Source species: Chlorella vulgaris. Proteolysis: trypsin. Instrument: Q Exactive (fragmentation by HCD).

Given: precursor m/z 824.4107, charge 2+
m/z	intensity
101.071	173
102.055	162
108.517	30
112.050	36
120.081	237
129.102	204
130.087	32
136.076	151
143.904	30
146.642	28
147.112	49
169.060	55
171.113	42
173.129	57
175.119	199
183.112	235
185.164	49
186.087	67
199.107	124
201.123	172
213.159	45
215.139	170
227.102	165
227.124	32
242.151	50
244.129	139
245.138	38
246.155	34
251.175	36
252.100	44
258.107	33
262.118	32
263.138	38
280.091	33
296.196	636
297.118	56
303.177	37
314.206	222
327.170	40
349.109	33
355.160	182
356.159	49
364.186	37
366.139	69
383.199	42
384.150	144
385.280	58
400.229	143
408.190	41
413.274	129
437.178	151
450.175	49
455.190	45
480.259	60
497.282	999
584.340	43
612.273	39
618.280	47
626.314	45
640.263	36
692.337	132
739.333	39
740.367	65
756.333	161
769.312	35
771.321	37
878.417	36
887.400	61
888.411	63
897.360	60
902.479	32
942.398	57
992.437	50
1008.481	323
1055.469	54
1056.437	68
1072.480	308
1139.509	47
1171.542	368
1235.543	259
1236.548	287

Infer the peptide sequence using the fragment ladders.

The neutral mass calculated from the precursor m/z 824.4107 and charge 2+ is 1646.807 Da.

The y series is read from the C-terminus and starts from water plus a proton (19.018):
y1 175.119: +156.101 = R
y2 246.155: +71.036 = A
y3 303.177: +57.022 = G
y4 400.229: +97.052 = P
y5 497.282: +97.053 = P
y7 740.367: +243.085 = a gap, perhaps D + Q, or E + N, or G + W
y8 887.400: +147.033 = M(+15.99)
y10 1072.480: +185.080 = a gap, perhaps A + N, or G + Q
y11 1235.543: +163.063 = Y
Final y -> MH+: 412.27 = residues left unassigned

The b series goes from the N-terminus, and its starting value is a proton (1.007):
b2 201.123: +200.116 = a gap, perhaps L/I + S, or T + V
b3 314.206: +113.083 = L/I
b4 413.274: +99.068 = V

Sequence with mass gaps: [200.116 Da]LVY[185.080 Da]M[Oxidation][243.085 Da]PPGAR. Each L may be isoleucine.

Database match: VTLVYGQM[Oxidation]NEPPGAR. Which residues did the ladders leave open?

The gap of 200.116 is VT, calculated 200.116.
The gap of 185.080 is GQ, calculated 185.080.
The gap of 243.085 is NE, calculated 243.086.
The peptide's calculated mass is 1646.809 Da.

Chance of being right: 99%
Fragment annotation:
y1 +R 175.119
y2 +A 246.155
y3 +G 303.177
y4 +P 400.229
y5 +P 497.282
y7 +NE 740.367
y8 +M[Oxidation] 887.400
y10 +GQ 1072.480
y11 +Y 1235.543
y11^2 618.280
b2 +VT 201.123
b3 +L 314.206
b4 +V 413.274
y4-NH3 383.199
y5-NH3 480.259
y10-CH4SO 1008.481
y11-CH4SO 1171.542
b2-H2O 183.112
b3-H2O 296.196
a2 173.129
a4 385.280
internal-LV-CO 185.164
internal-GQ 186.087
internal-EP-CO 199.107
internal-LV 213.159
internal-TL 215.139
internal-EP 227.102
internal-VY 263.138
imm Q 101.071
imm E 102.055
imm Y 136.076
y11 M+1 1236.548